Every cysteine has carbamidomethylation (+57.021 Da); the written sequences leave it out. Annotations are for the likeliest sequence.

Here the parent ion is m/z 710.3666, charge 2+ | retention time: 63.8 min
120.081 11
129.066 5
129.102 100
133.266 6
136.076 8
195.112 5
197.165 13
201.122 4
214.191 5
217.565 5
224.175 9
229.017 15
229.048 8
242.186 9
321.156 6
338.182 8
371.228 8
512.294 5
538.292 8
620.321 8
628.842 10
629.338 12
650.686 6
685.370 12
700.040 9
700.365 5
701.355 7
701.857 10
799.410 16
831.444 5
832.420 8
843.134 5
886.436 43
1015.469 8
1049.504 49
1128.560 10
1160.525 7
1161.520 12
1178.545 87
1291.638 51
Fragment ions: 338.182 -> y(2) +RY, 538.292 -> y(4) +SI, 685.370 -> y(5) +F, 799.410 -> y(6) +N, 886.436 -> y(7) +S, 1049.504 -> y(8) +Y, 1178.545 -> y(9) +E, 1291.638 -> y(10) +L, 242.186 -> b(2) +KL, 371.228 -> b(3) +E, 321.156 -> y(2)-NH3, 1160.525 -> y(9)-H2O, 1161.520 -> y(9)-NH3, 224.175 -> b(2)-H2O, 214.191 -> a(2), 701.355 -> precursor-H2O++, 701.857 -> precursor-NH3++, 201.122 -> int SI, 120.081 -> imm(F), 136.076 -> imm(Y)
Match: KLEYSNFSIRY
Confidence in the match: 0.99
Elemental formula: C66H98N16O19
Calculated monoisotopic mass: 1418.7194 Da
Error: -0.5 ppm
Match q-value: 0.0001
Neutral mass: 1418.719 Da

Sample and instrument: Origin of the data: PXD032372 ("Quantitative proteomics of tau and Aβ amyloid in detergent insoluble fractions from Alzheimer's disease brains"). In terms of species, the sample is from Homo sapiens. Sarkosyl-insoluble pellets from frontal cortex of Alzheimer's disease brains were analysed by quantitative proteomics to measure amyloid-beta and tau peptides and their modifications. All runs are from AD brains; there is no control group. Recorded for this sample: material: frontal cortex; clinical group: Alzheimer's disease. The proteins had been digested by Lys-N. Spectra were recorded on Orbitrap Eclipse using HCD fragmentation.